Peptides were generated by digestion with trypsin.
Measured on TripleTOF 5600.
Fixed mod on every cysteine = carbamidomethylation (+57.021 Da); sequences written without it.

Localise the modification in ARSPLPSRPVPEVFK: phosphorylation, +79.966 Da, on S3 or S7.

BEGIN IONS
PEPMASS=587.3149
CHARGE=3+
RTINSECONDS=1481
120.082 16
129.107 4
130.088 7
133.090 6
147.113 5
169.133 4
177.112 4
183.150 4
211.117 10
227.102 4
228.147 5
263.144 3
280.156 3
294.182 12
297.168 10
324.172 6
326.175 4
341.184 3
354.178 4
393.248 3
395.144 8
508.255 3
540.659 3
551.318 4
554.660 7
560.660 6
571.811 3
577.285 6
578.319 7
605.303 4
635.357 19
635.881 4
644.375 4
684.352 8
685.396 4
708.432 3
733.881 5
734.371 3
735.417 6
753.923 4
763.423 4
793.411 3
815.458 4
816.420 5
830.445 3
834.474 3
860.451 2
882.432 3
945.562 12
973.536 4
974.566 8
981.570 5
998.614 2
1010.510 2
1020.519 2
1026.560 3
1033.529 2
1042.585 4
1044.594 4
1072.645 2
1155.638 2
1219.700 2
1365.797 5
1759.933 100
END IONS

When tested against b3 at 395.144, y10^2 at 578.319 and y12 at 1365.797, the placement at S3 holds and the placement at S7 does not. The peptide is ARS[Phospho]PLPSRPVPEVFK, with the modification on S3.

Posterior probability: 98%
Peak identities:
1759.933  precursor
635.357  b12-H3PO4^2
120.082  imm F
294.182  y2
297.168  b3-H3PO4
211.117  b2-NH3
395.144  b3
684.352  b12^2
554.660  precursor-H3PO4^3
130.088  y1-NH3
578.319  y10^2
147.113  y1
733.881  b13^2
228.147  b2
1365.797  y12
815.458  y7
393.248  y3
1155.638  y10